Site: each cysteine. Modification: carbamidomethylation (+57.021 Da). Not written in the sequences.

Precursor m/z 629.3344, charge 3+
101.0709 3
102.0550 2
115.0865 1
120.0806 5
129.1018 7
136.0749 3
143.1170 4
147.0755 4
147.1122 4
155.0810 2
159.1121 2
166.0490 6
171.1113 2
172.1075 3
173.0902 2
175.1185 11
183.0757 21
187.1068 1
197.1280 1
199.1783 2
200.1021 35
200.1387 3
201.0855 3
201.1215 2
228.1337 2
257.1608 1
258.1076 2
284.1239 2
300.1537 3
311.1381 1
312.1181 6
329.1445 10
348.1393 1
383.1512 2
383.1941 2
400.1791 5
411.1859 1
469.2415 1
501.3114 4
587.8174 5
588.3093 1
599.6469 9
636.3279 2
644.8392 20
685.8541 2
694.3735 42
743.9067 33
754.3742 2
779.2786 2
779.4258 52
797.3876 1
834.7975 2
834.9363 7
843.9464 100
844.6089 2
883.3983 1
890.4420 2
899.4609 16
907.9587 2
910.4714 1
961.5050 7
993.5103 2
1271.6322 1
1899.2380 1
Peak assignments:
m/z 175.1185: y1 +R
m/z 501.3114: y4 +NLV
m/z 961.5050: y8
m/z 587.8174: y10^2+ +GR
m/z 644.8392: y11^2+ +N
m/z 694.3735: y12^2+ +V
m/z 743.9067: y13^2+ +V
m/z 779.4258: y14^2+ +A
m/z 843.9464: y15^2+ +E
m/z 200.1021: b2 +AQ
m/z 329.1445: b3 +E
m/z 400.1791: b4 +A
m/z 257.1608: y2-17
m/z 636.3279: y11-17^2+
m/z 685.8541: y12-17^2+
m/z 834.9363: y15-18^2+
m/z 899.4609: y16-17^2+
m/z 183.0757: b2-17
m/z 312.1181: b3-17
m/z 383.1512: b4-17
m/z 172.1075: a2
m/z 143.1170: int(AV-28)
m/z 171.1113: int(AV)
m/z 173.0902: int(EA-28)
m/z 200.1387: int(NL-28)
m/z 201.0855: int(EA)
m/z 228.1337: int(NL)
m/z 258.1076: int(QE)
m/z 300.1537: int(EAV)
m/z 101.0709: imm. Q
m/z 102.0550: imm. E
m/z 120.0806: imm. F
Best match: AQEAVVNGRPFSENLVR 0.99
Mods: none | Formula: C81H132N26O26 | Bonds covered: 9 of 16 | Neutral mass: 1884.981 Da

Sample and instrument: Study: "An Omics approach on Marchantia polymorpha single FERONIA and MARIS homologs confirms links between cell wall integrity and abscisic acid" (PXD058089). Species sampled: Marchantia polymorpha. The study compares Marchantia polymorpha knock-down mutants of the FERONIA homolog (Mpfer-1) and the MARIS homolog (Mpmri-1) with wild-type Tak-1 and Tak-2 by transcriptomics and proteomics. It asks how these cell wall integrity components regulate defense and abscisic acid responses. Sample details: run type: fraction series; material: thallus with rhizoids; pooled conditions: Tak-1, Tak-2, Mpfer-1, Mpmri-1; extract: strong cation exchange fractionation; fraction: SCX fraction 7. Digestion: trypsin. Peptides were fragmented with HCD and the spectra were recorded on Q Exactive Plus.